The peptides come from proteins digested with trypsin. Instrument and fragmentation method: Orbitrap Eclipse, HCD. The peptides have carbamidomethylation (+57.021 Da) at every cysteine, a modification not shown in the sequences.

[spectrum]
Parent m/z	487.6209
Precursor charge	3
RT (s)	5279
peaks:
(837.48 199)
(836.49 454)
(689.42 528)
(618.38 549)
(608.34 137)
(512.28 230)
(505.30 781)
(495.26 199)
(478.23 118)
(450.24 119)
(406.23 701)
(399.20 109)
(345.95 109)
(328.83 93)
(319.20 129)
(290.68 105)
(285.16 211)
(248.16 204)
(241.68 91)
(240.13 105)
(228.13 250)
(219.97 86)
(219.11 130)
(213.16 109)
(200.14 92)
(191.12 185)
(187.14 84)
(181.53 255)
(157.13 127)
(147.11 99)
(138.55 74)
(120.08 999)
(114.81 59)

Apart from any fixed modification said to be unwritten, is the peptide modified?
None.

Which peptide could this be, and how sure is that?
INLNGIFAIVSATK, firm

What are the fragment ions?
imm. F = 120.08, y1 = 147.11, int(FA-CO) = 191.12, a2 = 200.14, int(IV) = 213.16, int(FA) = 219.11, b2 = 228.13, y2 = 248.16, int(LNG) = 285.16, y3 = 319.20, int(NLNG) = 399.20, y4 = 406.23, b5-NH3 = 495.26, y5 = 505.30, b5 = 512.28, b6-NH3 = 608.34, y6 = 618.38, y7 = 689.42, y8 = 836.49